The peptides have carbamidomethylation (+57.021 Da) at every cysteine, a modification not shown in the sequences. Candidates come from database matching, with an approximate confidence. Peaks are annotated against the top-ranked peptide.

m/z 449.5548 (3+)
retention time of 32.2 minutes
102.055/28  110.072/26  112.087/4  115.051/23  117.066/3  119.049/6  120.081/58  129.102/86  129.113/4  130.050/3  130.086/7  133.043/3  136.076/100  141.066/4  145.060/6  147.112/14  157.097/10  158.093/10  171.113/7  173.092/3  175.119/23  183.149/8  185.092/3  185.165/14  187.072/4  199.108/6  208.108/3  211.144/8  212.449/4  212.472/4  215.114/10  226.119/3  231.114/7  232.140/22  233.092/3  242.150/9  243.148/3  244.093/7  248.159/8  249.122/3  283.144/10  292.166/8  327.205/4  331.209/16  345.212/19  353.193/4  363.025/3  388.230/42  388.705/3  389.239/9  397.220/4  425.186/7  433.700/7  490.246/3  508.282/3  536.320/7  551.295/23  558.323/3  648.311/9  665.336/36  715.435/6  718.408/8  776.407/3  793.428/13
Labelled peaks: y1+ = 175.119 | y2+ = 232.140 | y3+ = 331.209 | y4+ = 388.230 | y5+ = 551.295 | y6+ = 665.336 | y7+ = 793.428 | y7++ = 397.220 | b2+ = 115.051 | b3+ = 244.093 | y1-NH3+ = 158.093 | y2-NH3+ = 215.114 | y6-NH3+ = 648.311 | y7-NH3+ = 776.407 | y7-NH3++ = 388.705 | GV-CO internal = 129.102 | GV internal = 157.097 | GE internal = 187.072 | YK internal = 292.166 | immonium E = 102.055 | immonium R-NH3 = 112.087 | immonium F = 120.081 | immonium R = 129.113 | immonium Y = 136.076
Peptide candidates:
1) GGEFYKNYGVGR - near certain, 99%
Theoretical neutral mass: 1345.6415 Da
Matched intensity: 68%
Cleavages seen: 9 of 11
Stretches of unproven order: F4-Y5

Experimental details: The sample material stems from Hyphomicrobium sp. MC8b. The sample: strain: MC8b; material: cells; medium: mineral minimal medium; time: exponential phase; genome: PRJEB40967. The proteins had been digested by trypsin. Which instrument? Q Exactive HF.